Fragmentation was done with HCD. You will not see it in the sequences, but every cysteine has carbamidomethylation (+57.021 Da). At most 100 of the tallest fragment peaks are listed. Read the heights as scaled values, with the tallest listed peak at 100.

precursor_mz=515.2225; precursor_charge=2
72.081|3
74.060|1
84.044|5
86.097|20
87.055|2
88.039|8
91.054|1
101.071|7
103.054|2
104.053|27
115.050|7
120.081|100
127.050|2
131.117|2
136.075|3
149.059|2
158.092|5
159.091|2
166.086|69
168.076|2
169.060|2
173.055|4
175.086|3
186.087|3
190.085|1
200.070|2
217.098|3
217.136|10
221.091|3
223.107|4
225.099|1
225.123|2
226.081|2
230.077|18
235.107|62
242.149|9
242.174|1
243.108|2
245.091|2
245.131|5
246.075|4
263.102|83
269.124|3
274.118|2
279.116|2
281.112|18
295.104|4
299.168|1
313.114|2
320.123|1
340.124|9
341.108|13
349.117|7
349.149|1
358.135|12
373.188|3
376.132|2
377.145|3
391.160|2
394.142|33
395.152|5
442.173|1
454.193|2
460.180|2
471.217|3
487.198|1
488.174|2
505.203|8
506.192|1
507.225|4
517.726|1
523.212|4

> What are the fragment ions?
166.09 -> y1 +F; 281.11 -> y2 +D; 395.15 -> y4 +GG; 523.21 -> y5 +Q; 263.10 -> b2 +DF; 394.14 -> b3 +M; 507.23 -> b4 +I; 320.12 -> y3-H2O; 377.15 -> y4-H2O; 505.20 -> y5-H2O; 245.09 -> b2-H2O; 376.13 -> b3-H2O; 88.04 -> a1; 235.11 -> a2; 87.06 -> internal GG-CO; 115.05 -> internal GG; 158.09 -> internal QG-CO; 173.06 -> internal GD; 186.09 -> internal QG; 217.14 -> internal MI-CO; 230.08 -> internal GGD; 242.15 -> internal IQ; 243.11 -> internal QGG; 245.13 -> internal MI; 279.12 -> internal FM; 299.17 -> internal IQG; 358.14 -> internal QGGD; 373.19 -> internal MIQ; 84.04 -> Imm-Q-NH3; 86.10 -> Imm-L/I; 101.07 -> Imm-Q; 104.05 -> Imm-M; 120.08 -> Imm-F

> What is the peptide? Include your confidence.
DFMIQGGDF (confident)

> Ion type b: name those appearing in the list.
b2, b3 and b4.

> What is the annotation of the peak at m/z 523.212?
m/z 523.212 is y5: the last 5 residues (QGGDF), charge 1+.

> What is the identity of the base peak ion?
Peak m/z 120.081 -> Imm-F: the immonium ion of phenylalanine.

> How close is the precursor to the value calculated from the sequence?
Calculated m/z: 515.2209; error: +3.0 ppm.